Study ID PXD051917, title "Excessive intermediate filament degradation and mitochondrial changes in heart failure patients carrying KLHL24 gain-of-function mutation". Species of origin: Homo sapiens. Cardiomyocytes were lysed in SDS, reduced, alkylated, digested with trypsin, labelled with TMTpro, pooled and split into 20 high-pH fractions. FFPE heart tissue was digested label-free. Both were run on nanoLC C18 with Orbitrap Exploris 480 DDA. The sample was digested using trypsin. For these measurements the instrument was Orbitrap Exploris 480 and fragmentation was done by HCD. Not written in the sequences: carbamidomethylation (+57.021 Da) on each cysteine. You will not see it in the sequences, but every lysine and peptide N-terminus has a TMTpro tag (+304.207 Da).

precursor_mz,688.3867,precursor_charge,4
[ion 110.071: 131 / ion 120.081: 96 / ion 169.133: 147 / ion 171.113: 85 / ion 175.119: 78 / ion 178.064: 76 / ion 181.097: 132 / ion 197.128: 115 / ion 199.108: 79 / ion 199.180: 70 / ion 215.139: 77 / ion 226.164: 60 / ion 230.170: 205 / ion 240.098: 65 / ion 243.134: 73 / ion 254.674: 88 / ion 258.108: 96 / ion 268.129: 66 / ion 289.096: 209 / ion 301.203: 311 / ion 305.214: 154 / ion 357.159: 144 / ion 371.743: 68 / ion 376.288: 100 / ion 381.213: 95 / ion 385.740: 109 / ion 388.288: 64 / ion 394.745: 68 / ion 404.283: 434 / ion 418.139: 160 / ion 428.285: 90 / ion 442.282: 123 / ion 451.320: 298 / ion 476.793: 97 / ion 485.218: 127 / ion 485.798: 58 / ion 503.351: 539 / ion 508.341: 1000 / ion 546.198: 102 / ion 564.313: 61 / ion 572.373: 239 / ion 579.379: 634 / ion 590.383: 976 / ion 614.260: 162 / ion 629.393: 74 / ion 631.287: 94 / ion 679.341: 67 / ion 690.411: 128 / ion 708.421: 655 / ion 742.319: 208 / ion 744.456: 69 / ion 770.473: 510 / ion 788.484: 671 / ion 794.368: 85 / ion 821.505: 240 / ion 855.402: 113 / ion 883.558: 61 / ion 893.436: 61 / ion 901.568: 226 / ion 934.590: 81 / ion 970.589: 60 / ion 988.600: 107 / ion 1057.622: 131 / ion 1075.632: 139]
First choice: VVSPTISSPVCQEQLIEAGK
How sure: 99%
Alternatives: none close
Modifications: only the fixed ones | Intensity explained: 80% | Bonds covered: 13 of 19 | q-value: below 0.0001 | Organism: Homo sapiens | Residues the ladder does not order: P4-T5, P9-Q14
Assigned peaks: internal PV-CO = 169.133, internal PT-CO = 171.113, internal PT-H2O = 181.097, internal PV = 197.128, internal PT = 199.108, internal TI = 215.139, y1^2 = 226.164, internal QE-H2O = 240.098, internal IE = 243.134, y2^2 = 254.674, internal QE = 258.108, internal CQ = 289.096, cleaved tag = 305.214, internal PVC = 357.159, a1 = 376.288, b1 = 404.283, internal CQE = 418.139, y1 = 451.320, internal PVCQ = 485.218, b2 = 503.351, y2 = 508.341, internal CQEQ = 546.198, b3-H2O = 572.373, y3 = 579.379, b3 = 590.383, internal PVCQE = 614.260, y4-H2O = 690.411, y4 = 708.421, internal PVCQEQ = 742.319, b5-H2O = 770.473, b5 = 788.484, y5 = 821.505, b6-H2O = 883.558, b6 = 901.568, y6 = 934.590, b7-H2O = 970.589, b7 = 988.600, b8-H2O = 1057.622, b8 = 1075.632